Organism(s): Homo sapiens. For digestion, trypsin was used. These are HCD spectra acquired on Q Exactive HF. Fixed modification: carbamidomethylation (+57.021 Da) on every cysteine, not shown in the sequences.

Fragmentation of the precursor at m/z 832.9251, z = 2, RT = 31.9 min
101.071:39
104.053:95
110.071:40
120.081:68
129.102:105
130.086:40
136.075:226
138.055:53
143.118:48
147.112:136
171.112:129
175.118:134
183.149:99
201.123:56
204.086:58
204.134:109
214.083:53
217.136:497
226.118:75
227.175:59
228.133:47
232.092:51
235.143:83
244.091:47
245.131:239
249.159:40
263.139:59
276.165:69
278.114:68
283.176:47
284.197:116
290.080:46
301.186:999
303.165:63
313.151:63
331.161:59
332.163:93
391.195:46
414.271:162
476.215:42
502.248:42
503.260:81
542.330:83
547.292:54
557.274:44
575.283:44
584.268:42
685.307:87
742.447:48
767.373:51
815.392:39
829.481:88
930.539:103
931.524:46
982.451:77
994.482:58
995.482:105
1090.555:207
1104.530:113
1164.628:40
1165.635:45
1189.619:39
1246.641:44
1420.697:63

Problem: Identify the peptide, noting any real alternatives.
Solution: MLSSGVCTSTVQLPGK
Est. probability: 0.99

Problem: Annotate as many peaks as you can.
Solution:
- 301.19: y3
- 217.14: a2
- 245.13: b2
- 1090.56: y10
- 414.27: y4
- 147.11: y1
- 204.13: y2
- 129.10: y1-H2O
- 104.05: imm M
- 332.16: b3
- 829.48: y8
- 542.33: y5
- 1420.70: y14
- 331.16: int(SSGV)
- 201.12: int(LS)
- 547.29: a6
- 214.08: int(SSG-H2O)
- 232.09: int(SSG)
- 742.45: y7
- 228.13: int(VQ)
- 283.18: y3-H2O
- 557.27: b6-H2O
- 1246.64: y12
- 575.28: b6
- 476.22: b5
- 130.09: y1-NH3
- 1189.62: y11
- 101.07: imm Q